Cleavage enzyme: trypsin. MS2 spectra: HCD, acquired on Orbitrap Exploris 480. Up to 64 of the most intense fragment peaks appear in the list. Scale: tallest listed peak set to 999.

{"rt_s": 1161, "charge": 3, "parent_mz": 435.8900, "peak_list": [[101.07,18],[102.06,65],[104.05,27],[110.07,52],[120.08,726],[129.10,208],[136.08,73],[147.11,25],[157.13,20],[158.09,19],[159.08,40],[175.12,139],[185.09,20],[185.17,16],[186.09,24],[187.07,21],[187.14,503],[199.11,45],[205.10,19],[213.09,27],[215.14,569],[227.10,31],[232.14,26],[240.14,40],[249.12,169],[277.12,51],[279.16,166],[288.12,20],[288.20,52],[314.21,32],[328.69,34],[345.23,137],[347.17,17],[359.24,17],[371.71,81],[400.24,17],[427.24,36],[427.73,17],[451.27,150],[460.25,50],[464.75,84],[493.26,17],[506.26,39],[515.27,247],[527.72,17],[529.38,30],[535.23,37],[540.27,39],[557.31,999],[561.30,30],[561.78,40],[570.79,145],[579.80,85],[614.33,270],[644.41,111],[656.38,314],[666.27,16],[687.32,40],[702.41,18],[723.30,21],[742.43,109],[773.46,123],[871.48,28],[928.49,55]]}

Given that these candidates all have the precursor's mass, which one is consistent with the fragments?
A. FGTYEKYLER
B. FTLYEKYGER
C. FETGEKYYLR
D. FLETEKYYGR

(C)
Matched b and y ions: 3 for A, 3 for B, 12 for C and 3 for D.

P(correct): 99%
Fragment assignments: 175.12 -> y1+, 288.20 -> y2+, 451.27 -> y3+, 614.33 -> y4+, 742.43 -> y5+, 371.71 -> y5++, 871.48 -> y6+, 928.49 -> y7+, 464.75 -> y7++, 515.27 -> y8++, 579.80 -> y9++, 277.12 -> b2+, 158.09 -> y1-NH3+, 506.26 -> y8-H2O++, 570.79 -> y9-H2O++, 249.12 -> a2+, 288.12 -> internal-ETG, 102.06 -> imm E, 120.08 -> imm F, 136.08 -> imm Y
Further peaks fit a co-eluting peptide: TLVPDVAR/2 at m/z 435.76, with 215.14 -> b2+, 314.21 -> b3+, 345.23 -> y3+, 460.25 -> y4+, 557.31 -> y5+, 656.38 -> y6+